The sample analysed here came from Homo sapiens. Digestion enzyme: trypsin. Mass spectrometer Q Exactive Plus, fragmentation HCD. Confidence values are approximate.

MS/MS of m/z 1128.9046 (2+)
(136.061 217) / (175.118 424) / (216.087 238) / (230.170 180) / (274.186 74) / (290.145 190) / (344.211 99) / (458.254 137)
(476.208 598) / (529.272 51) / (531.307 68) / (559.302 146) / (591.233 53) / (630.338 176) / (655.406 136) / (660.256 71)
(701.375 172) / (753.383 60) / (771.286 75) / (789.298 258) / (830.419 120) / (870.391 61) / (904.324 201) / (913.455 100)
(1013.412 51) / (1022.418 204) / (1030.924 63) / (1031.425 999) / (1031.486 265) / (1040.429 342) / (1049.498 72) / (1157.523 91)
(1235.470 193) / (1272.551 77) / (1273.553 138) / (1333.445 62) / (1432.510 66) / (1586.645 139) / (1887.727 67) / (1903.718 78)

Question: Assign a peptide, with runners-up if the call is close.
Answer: (tmt)-NNTAAET(ph)EDDES(ph)DGEDR (very strong)

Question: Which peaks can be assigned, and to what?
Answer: 175.12 is y1, 230.17 is cleaved tag, 290.15 is y2, 344.21 is b1, 458.25 is b2, 476.21 is y4, 531.31 is a3, 559.30 is b3, 591.23 is y5, 630.34 is b4, 660.26 is y6-H3PO4, 701.38 is b5, 789.30 is y7-H3PO4, 830.42 is b6, 904.32 is y8-H3PO4, 913.46 is b7-H3PO4, 1157.52 is b9-H3PO4, 1272.55 is b10-H3PO4

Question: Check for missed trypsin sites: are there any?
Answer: No missed sites.

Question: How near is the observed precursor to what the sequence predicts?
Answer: Since the calculated m/z is 1128.9044, the error works out to +0.1 ppm.